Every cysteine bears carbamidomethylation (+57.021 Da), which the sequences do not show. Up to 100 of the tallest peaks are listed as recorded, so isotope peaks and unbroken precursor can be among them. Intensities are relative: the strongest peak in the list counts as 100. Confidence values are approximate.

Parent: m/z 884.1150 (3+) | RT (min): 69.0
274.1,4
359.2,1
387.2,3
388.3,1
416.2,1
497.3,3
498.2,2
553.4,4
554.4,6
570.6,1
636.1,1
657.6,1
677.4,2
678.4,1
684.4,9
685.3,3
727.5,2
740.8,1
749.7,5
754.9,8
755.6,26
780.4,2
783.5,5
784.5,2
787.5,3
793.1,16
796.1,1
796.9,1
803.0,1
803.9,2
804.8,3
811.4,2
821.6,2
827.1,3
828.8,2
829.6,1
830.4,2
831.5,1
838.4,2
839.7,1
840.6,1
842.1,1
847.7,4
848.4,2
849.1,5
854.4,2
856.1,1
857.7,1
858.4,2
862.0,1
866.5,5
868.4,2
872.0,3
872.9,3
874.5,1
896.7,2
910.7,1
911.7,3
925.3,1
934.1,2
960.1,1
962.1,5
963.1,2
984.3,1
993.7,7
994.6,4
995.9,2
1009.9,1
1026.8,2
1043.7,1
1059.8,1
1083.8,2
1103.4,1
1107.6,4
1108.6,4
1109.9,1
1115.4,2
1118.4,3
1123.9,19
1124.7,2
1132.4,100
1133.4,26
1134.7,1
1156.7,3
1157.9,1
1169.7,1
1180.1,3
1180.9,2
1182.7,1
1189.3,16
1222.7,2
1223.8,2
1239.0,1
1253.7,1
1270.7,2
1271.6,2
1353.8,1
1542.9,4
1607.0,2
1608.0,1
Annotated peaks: y(4) at 553.4, y(5) at 684.4, y(6) at 783.5, y(7) at 896.7, y(8) at 993.7, y(8)++ at 497.3, y(9) at 1107.6, y(9)++ at 554.4, y(13)++ at 755.6, y(14) at 1607.0, y(14)++ at 803.9, y(15)++ at 847.7, y(16)++ at 911.7, y(17)++ at 962.1, y(18)++ at 1026.8, y(19)++ at 1083.8, y(20)++ at 1132.4, y(21)+++ at 793.1, b(2) at 274.1, b(3) at 387.2, b(14) at 1542.9, y(20)-NH3++ at 1123.9, b(20)-H2O++ at 1108.6, y(5) isotope at 685.3, y(6) isotope at 784.5, y(8) isotope at 994.6, y(14) isotope at 1608.0
Leading candidate: CIIPNETKSPGVMDNPLVMHQLR via the M+1 peak - 0.75 / CIIPN[+0.9840]ETKSPGVMDNPLVMHQLR - 0.10 / none of these - 0.15
Protein's organism: Mus musculus

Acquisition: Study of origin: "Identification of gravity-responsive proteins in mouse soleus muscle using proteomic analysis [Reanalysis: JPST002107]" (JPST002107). The material is from Mus musculus. Proteins were digested with trypsin. For these measurements the instrument was LTQ Orbitrap Elite and fragmentation was done by CID. MS2 resolution: low (0.5 m/z tolerance).